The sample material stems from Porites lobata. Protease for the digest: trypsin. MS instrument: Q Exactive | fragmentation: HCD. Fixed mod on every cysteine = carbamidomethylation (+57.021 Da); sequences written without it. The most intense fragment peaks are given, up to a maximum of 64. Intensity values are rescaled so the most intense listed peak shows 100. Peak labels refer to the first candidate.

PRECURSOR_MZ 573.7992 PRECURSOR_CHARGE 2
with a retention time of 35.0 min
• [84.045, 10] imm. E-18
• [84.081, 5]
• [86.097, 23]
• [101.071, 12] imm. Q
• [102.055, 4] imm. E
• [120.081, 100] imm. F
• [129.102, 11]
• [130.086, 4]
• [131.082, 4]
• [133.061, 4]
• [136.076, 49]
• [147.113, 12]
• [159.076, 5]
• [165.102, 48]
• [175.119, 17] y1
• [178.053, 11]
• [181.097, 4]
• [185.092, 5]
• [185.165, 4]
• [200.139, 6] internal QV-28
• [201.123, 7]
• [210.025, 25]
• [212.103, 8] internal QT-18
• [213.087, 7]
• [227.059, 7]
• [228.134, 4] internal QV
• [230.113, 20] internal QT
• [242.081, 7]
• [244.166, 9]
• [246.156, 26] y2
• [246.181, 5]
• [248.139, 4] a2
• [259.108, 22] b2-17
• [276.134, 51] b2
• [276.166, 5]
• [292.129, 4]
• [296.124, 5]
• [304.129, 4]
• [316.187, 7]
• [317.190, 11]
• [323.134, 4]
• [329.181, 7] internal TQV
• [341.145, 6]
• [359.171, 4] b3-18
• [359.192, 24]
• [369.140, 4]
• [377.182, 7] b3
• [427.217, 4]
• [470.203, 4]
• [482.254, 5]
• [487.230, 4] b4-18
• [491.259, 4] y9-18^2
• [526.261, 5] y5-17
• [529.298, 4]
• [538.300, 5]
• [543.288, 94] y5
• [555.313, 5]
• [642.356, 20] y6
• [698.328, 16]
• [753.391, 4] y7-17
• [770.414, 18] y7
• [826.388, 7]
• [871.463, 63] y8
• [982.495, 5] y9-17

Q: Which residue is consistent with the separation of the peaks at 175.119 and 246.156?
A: Delta = 71.037; match: alanine (A) (residue mass 71.037).

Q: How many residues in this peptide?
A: Residues: 10.

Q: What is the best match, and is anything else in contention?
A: FQTQVPAEAR [99%]

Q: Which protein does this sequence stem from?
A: FAD-binding PCMH-type domain-containing protein (PLOB_00049257, A0ABN8PWR9), residues 525 to 534.